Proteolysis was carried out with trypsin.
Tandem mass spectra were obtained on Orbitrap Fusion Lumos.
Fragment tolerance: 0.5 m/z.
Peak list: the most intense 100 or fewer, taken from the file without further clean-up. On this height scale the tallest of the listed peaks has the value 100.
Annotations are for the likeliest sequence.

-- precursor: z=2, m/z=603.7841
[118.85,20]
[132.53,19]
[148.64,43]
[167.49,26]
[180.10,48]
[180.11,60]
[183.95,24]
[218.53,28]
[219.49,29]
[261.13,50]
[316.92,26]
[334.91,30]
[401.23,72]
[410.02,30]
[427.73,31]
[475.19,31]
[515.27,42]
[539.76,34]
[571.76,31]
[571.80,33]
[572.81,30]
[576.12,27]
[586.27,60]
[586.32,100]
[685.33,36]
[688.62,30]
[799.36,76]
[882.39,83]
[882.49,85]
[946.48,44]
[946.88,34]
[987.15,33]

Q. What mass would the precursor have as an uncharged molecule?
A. Multiplying (m/z − 1.00728) by 2 gives a neutral mass of 1205.554 Da.

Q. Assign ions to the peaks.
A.
m/z 401.23: y3
m/z 515.27: y4
m/z 586.32: y5
m/z 685.33: y6
m/z 799.36: y7
m/z 946.48: y8
m/z 261.13: b2

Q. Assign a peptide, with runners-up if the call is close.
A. {"IM[Oxidation]M[Oxidation]NVANPER": "99%"}

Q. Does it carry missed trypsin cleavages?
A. None present.

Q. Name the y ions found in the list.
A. y3, y4, y5, y6, y7 and y8.